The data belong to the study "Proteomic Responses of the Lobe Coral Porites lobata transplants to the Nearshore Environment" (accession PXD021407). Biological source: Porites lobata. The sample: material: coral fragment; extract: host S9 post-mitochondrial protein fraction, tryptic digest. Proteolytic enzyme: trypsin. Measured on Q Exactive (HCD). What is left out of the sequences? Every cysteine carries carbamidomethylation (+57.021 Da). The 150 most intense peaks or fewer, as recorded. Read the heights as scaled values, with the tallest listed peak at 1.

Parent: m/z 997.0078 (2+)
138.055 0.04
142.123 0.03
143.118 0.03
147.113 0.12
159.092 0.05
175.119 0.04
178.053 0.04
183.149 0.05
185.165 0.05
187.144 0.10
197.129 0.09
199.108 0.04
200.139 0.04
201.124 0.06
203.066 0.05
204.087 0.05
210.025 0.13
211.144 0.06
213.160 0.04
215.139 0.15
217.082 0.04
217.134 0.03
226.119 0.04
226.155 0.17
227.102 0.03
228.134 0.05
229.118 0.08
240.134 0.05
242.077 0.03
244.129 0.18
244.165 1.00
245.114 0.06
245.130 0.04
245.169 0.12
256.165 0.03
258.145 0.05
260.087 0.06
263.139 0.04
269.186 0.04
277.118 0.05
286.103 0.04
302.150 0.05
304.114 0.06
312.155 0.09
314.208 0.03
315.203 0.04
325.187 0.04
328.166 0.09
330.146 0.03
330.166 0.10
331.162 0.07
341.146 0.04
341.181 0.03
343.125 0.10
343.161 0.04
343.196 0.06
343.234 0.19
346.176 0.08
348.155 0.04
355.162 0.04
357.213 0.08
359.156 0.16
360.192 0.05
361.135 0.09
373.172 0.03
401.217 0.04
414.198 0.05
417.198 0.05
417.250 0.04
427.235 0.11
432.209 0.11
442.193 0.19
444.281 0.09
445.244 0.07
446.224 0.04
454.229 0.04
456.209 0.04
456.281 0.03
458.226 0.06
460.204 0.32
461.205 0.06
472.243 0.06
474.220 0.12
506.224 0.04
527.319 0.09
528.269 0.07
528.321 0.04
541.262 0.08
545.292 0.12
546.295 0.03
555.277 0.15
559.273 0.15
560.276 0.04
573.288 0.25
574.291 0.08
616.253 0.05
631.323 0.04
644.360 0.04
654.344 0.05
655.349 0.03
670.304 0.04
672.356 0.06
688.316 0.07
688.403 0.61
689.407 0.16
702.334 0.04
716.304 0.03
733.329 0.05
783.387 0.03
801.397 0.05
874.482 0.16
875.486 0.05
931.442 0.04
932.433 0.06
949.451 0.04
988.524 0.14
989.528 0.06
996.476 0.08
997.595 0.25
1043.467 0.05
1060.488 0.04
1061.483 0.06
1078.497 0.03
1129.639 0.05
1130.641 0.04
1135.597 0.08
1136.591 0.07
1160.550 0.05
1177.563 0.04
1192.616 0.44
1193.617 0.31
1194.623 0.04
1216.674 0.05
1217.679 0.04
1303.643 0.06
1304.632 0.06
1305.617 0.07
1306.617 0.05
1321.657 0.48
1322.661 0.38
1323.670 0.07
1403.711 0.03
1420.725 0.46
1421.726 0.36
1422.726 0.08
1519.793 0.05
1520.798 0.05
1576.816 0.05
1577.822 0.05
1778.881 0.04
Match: ITDSGVVEGFNWPFTVPK
Match probability: 0.99
Theoretical neutral mass: 1991.9993 Da
Precursor mass error: +0.9 ppm
Backbone bonds with an ion: 15 of 17
Neutral mass: 1992.001 Da
Order not shown by the fragments: I1-T2, P13-F14
Annotated peaks: 244.17 y2, 688.40 y6, 1321.66 y11, 1420.73 y12, 1192.62 y10, 1322.66 y11 iso1, 1421.73 y12 iso1, 1193.62 y10 iso1, 573.29 b6, 343.23 y3, 244.13 internal-SGV, 226.16 y2-H2O, 874.48 y7, 689.41 y6 iso1, 359.16 internal-DSGV, 215.14 b2, 555.28 b6-H2O, 988.52 y8, 147.11 y1, 545.29 a6, 474.22 b5, 245.17 y2 iso1, 187.14 a2, 330.17 b3, 328.17 internal-PFT-H2O, 444.28 y4, 197.13 b2-H2O, 312.16 b3-H2O, 361.14 internal-TDSG, 1422.73 y12 iso2, 574.29 b6 iso1, 346.18 internal-PFT, 1135.60 y9, 229.12 internal-VE, 445.24 internal-PFTV, 1136.59 y9 iso1, 1323.67 y11 iso2, 1305.62 b12, 343.20 internal-SGVV, 672.36 b7, 1303.64 y11-H2O, 989.53 y8 iso1, 304.11 internal-TDS, 201.12 internal-TV, 260.09 internal-DSG, 1576.82 y14, 875.49 y7 iso1, 159.09 imm W, 801.40 b8, 1577.82 y14 iso1, 203.07 internal-DS, 654.34 b7-H2O, 1519.79 y13, 1306.62 b12 iso1, 417.20 b4, 1520.80 y13 iso1, 226.12 internal-SGV-H2O, 446.22 a5, 456.21 b5-H2O, 217.08 internal-TD, 1194.62 y10 iso2, 245.13 internal-PF, 286.10 internal-TDS-H2O, 644.36 a7, 1778.88 y16, 256.17 internal-GVV, 783.39 b8-H2O, 655.35 b7-H2O iso1, 1403.71 y12-NH3, 242.08 internal-DSG-H2O, 546.30 a6 iso1, 217.13 internal-PF-CO